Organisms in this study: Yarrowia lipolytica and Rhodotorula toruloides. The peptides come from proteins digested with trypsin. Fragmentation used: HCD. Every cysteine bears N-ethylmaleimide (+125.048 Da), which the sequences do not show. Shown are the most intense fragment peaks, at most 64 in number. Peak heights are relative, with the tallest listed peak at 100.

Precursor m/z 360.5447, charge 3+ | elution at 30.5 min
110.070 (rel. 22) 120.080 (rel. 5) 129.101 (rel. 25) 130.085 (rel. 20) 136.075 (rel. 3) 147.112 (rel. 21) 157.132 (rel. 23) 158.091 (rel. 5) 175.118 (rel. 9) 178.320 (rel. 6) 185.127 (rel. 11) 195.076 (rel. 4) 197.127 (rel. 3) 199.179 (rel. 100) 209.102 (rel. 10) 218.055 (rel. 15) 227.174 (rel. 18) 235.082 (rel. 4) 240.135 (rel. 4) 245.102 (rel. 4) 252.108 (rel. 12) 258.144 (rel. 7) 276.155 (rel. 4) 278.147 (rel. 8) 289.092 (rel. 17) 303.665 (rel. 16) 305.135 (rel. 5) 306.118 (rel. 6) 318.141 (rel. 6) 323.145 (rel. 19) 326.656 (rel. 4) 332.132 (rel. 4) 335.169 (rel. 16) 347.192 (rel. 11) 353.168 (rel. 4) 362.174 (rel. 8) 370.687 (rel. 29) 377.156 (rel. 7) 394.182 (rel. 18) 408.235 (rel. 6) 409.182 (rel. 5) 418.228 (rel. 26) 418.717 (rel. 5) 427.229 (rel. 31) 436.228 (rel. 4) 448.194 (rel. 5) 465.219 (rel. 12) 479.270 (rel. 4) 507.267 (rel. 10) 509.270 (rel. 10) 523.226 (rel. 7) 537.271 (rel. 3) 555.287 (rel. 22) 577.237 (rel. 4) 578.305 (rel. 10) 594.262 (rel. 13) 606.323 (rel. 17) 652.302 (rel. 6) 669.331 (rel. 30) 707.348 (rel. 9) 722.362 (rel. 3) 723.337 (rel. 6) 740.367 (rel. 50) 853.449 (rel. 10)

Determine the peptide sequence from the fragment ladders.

The precursor appears at m/z 360.5447 with charge 3+; its neutral mass is 1078.612 Da.

From a start of water plus a proton (19.018), the y ions read from the C-terminal end:
y1 147.112: +128.094 = K
y2 276.155: +129.043 = E
y3 347.192: +71.037 = A
y4 418.228: +71.036 = A
y5 555.287: +137.059 = H
y6 669.331: +114.044 = N
y7 740.367: +71.036 = A
y8 853.449: +113.082 = L/I
From the last y ion to the whole peptide (MH+): 226.17 = perhaps L/I + L/I

The steps fix [226.17]LANHAAEK, where a mass stands for residues that they leave open. Each L may be isoleucine.

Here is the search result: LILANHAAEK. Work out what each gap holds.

226.17 = LI (calculated 226.168)
The peptide's calculated mass is 1078.613 Da.

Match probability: 99%
Peak assignments: a2+ at 199.179 | y7+ at 740.367 | y8++ at 427.229 | y6+ at 669.331 | y7++ at 370.687 | y4+ at 418.228 | y1-H2O+ at 129.101 | int. LA-CO at 157.132 | y5+ at 555.287 | imm H at 110.070 | y1+ at 147.112 | y1-NH3+ at 130.085 | int. ANH at 323.145 | int. ANHA at 394.182 | b2+ at 227.174 | y6++ at 335.169 | int. NH at 252.108 | y3+ at 347.192 | int. LA at 185.127 | y8+ at 853.449 | int. HA at 209.102 | y5++ at 278.147 | y7-NH3++ at 362.174 | y2-H2O+ at 258.144 | y6-NH3+ at 652.302 | y7-NH3+ at 723.337 | int. HAAE at 409.182 | y8-NH3++ at 418.717 | int. LANH at 436.228 | y2+ at 276.155 | y6-NH3++ at 326.656 | y7-H2O+ at 722.362 | y5-H2O+ at 537.271